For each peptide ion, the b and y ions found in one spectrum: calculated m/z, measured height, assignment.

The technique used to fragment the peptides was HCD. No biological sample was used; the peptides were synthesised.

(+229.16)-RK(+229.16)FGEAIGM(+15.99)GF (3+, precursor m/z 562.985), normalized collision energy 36
659.406 : 100 = b8++
574.353 : 45 = b6++
166.086 : 30 = y1
538.834 : 30 = b5++
630.895 : 26 = b7++
223.108 : 19 = y2
732.924 : 12 = b9++
761.434 : 3 = b10++
372.268 : 2 = b2++
474.313 : 2 = b4++

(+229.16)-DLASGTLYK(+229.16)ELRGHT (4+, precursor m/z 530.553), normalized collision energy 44
345.197 : 100 = b1
458.281 : 82 = b2
529.318 : 42 = b3
673.372 : 20 = b5
616.350 : 14 = b4
616.851 : 11 = y8++
535.319 : 10 = y7++
583.331 : 8 = y5
774.419 : 6 = b6
120.066 : 5 = y1
712.374 : 4 = y6
257.124 : 3 = y2
314.146 : 3 = y3
470.247 : 2 = y4
752.428 : 1 = y11++
903.530 : 1 = b12++

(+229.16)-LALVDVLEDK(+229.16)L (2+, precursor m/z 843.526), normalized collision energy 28
489.360 : 100 = y2
343.254 : 54 = b1
527.375 : 50 = b3
414.291 : 48 = b2
741.471 : 42 = b5
777.979 : 37 = b10++
626.444 : 35 = b4
604.387 : 17 = y3
945.582 : 17 = y6
733.429 : 13 = y4
840.539 : 11 = b6
846.513 : 11 = y5
1060.609 : 11 = y7
953.623 : 6 = b7
1159.677 : 5 = y8
1082.666 : 4 = b8
1197.693 : 4 = b9

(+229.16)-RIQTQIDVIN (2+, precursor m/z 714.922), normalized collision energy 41
542.819 : 100 = b7++
1084.631 : 36 = b7
428.764 : 12 = b5++
133.061 : 6 = y1
856.520 : 6 = b5
485.306 : 4 = b6++
386.271 : 3 = b1
592.353 : 3 = b8++
246.145 : 2 = y2
728.462 : 2 = b4
1183.700 : 2 = b8
499.355 : 1 = b2
627.414 : 1 = b3
969.604 : 1 = b6

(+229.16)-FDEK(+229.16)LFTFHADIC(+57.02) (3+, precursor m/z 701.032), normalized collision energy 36
743.921 : 100 = b8++
670.387 : 70 = b7++
179.048 : 40 = y1
619.863 : 30 = b6++
546.329 : 18 = b5++
905.482 : 16 = b11++
292.133 : 14 = y2
489.787 : 12 = b4++
492.266 : 12 = b2
812.450 : 10 = b9++
615.255 : 6 = y5
377.239 : 2 = b1
621.308 : 2 = b3
847.969 : 2 = b10++

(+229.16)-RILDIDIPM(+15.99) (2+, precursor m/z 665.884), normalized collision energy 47
263.106 : 100 = y2
364.237 : 78 = b4++
166.053 : 76 = y1
727.466 : 68 = b4
478.292 : 57 = b6++
955.577 : 55 = b6
386.271 : 29 = b1
840.550 : 10 = b5
499.355 : 7 = b2
612.439 : 7 = b3
420.779 : 6 = b5++

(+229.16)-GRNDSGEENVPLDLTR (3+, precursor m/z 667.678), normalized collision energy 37
594.776 : 100 = b9++
714.414 : 91 = y6
336.685 : 58 = b4++
389.251 : 53 = y3
537.754 : 31 = b8++
644.310 : 30 = b10++
175.119 : 29 = y1
806.892 : 22 = b13++
473.233 : 19 = b7++
504.278 : 14 = y4
1188.544 : 14 = b9
617.362 : 13 = y5
357.711 : 11 = y6++
927.526 : 9 = y8
813.483 : 8 = y7
1329.664 : 8 = y12
672.363 : 7 = b4
279.172 : 5 = b3++
1056.568 : 5 = y9
222.150 : 4 = b2++
276.167 : 4 = y2
913.958 : 4 = b15++
945.459 : 4 = b7
1074.501 : 4 = b8
1287.613 : 4 = b10
380.201 : 3 = b5++
408.712 : 3 = b6++
692.836 : 3 = b11++
1242.632 : 3 = y11
557.336 : 2 = b3
749.378 : 2 = b12++
863.434 : 2 = b14++
443.293 : 1 = b2
816.416 : 1 = b6

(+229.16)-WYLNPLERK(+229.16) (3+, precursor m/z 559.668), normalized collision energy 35
806.440 : 100 = b4
631.377 : 90 = y8++
579.313 : 76 = b2
376.276 : 64 = y1
266.692 : 63 = y2++
692.397 : 54 = b3
416.250 : 45 = b1
436.282 : 38 = y5++
549.845 : 31 = y7++
493.303 : 21 = y6++
651.364 : 20 = b8++
532.377 : 13 = y2
871.556 : 11 = y5
331.213 : 8 = y3++
1145.619 : 8 = b7
985.599 : 6 = y6
1098.683 : 5 = y7
1016.577 : 3 = b6

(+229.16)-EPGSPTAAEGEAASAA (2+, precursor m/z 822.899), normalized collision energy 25
940.494 : 100 = b8
359.213 : 76 = b1
869.457 : 76 = b7
1069.536 : 76 = b9
600.319 : 63 = b4
1255.600 : 33 = b11
798.419 : 31 = b6
1326.637 : 24 = b12
1126.558 : 16 = b10
248.124 : 12 = y3
1397.675 : 12 = b13
161.092 : 10 = y2
319.161 : 8 = y4
390.198 : 8 = y5
513.287 : 8 = b3
1286.586 : 8 = y15
1045.480 : 4 = y12
576.262 : 2 = y7

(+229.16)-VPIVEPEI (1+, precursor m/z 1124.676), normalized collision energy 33
329.239 : 100 = b1
767.486 : 68 = b5
539.375 : 38 = b3
638.444 : 38 = b4
358.197 : 35 = y3
796.445 : 15 = y7
426.291 : 11 = b2
261.145 : 4 = y2
487.240 : 4 = y4
993.582 : 4 = b7
864.539 : 2 = b6